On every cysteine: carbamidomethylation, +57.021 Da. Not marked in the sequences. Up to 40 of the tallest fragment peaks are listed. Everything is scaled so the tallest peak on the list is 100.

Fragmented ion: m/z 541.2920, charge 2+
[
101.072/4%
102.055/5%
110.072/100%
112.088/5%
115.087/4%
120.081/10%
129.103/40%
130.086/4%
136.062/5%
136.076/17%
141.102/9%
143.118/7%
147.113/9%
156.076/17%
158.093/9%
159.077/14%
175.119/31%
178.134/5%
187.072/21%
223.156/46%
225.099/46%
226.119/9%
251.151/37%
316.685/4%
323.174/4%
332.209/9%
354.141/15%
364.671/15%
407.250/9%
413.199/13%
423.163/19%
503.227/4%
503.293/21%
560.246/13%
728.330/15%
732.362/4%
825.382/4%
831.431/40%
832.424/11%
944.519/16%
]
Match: HLVNDSQLR, 0.99
Chemical formula: C45H76N16O15
Calculated monoisotopic mass: 1080.5676 Da
Error: +1.7 ppm
Bond coverage: 5 of 8
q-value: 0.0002
Source protein: L-galactonate dehydratase (NCU07064, Q7S6F9)
Protein positions: 94-102
Protein's organism: Neurospora crassa
Measured neutral mass: 1080.569 Da
Order not fixed by the main ion series: N4-D5, S6-L8
Peak assignments: 101.072 immonium Q, 110.072 immonium H, 112.088 immonium R-NH3, 158.093 y1-NH3, 175.119 y1, 223.156 a2, 251.151 b2, 332.209 b3-H2O, 503.293 y4, 732.362 y6, 831.431 y7, 944.519 y8

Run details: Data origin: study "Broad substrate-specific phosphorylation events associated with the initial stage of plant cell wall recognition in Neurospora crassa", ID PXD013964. organism=Neurospora crassa. The digestion used trypsin. MS instrument: Q Exactive.